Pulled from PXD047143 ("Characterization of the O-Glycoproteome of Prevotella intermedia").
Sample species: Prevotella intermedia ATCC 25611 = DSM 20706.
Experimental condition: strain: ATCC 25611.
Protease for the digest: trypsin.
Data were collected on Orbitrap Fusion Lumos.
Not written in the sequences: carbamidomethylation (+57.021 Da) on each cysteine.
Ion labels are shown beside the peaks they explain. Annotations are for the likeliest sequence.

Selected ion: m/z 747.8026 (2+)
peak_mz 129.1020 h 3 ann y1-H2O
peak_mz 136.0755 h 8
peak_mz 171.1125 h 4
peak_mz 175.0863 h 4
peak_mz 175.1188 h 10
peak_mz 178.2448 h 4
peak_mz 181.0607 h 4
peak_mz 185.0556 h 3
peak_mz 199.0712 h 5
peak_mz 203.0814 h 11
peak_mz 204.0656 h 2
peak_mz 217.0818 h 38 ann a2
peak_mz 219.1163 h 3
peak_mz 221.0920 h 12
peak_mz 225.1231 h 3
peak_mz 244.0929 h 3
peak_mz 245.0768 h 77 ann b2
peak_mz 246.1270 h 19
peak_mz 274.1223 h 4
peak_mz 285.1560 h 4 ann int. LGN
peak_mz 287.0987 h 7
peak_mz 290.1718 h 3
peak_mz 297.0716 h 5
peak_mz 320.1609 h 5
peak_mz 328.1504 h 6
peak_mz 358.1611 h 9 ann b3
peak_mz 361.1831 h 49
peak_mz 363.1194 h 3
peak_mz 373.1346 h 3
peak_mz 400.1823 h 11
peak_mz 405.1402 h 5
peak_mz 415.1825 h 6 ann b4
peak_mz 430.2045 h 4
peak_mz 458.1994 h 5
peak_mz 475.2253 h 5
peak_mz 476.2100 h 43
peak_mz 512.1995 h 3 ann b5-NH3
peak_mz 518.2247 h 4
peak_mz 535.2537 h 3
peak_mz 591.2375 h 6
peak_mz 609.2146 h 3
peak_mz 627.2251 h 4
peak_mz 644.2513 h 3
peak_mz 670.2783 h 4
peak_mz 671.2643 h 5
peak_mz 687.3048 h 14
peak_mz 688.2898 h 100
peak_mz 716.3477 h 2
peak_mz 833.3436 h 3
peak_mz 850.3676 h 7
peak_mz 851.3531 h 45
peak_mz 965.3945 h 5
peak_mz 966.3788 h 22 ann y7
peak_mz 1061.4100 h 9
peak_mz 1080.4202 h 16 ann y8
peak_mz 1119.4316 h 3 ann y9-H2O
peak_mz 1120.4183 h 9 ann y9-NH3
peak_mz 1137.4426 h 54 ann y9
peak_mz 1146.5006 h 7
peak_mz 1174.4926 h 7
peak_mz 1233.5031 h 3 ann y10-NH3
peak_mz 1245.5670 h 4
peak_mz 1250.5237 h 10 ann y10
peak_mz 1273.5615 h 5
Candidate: DELGNGWCWDDK
Confidence in the match: high
Formula: C64H87N17O23S
Precursor mass error: +1.7 ppm
Bond coverage: 4 of 11
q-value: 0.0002
Stretches of unproven order: D1-E2, G6-K12